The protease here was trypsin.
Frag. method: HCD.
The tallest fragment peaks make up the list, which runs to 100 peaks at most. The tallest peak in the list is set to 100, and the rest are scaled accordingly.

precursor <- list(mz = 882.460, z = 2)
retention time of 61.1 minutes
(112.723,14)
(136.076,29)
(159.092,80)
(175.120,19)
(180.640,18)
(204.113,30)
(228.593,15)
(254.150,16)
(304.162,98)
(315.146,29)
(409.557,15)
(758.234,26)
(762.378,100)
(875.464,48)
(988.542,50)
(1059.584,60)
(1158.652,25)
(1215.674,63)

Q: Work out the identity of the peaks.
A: 136.076 [imm. Y], 159.092 [imm. W], 175.120 [y1], 304.162 [y2], 315.146 [internal WQ], 762.378 [y6], 875.464 [y7], 988.542 [y8], 1059.584 [y9], 1158.652 [y10], 1215.674 [y11]

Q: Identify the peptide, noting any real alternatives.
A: YAWQGVALLPFVDER, probability 99%